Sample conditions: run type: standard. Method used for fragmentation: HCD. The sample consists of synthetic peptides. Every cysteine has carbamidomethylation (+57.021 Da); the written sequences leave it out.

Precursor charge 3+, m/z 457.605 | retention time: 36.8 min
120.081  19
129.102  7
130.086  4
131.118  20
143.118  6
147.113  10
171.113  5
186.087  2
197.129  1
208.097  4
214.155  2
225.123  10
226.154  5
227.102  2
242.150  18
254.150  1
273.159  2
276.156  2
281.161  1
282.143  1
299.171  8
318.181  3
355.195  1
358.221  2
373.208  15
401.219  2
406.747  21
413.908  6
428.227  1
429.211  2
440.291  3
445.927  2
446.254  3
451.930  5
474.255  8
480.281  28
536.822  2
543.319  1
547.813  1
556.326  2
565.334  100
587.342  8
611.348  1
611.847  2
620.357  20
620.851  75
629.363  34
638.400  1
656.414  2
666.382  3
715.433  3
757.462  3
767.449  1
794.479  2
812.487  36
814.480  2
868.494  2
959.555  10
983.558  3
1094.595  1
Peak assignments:
y1 +K 147.113
y2 +E 276.156
y3 +P 373.208
y4 +T 474.255
y5 +I 587.342
y6 +K 715.433
y6 2+ 358.221
y7 +P 812.487
y7 2+ 406.747
y8 +F 959.555
y8 2+ 480.281
y9 2+ +I 536.822
y10 2+ +G 565.334
y11 2+ +Q 629.363
b2 +LQ 242.150
b3 +G 299.171
y1-H2O 129.102
y1-NH3 130.086
y3-H2O 355.195
y7-H2O 794.479
y10-H2O 2+ 556.326
y11-H2O 2+ 620.357
y11-NH3 2+ 620.851
b2-NH3 225.123
b3-H2O 281.161
b3-NH3 282.143
b7-NH3 767.449
a2 214.155
prec-NH3 3+ 451.930
int GI-CO 143.118
int GI 171.113
int QG 186.087
int PK 226.154
int PE 227.102
int GIF 318.181
int PKITPE 666.382
immonium F 120.081
Peptide matches:
1. LQGIFPKITPEK	high, 99%
Monoisotopic mass: 1369.7969 Da | Matched intensity: 88%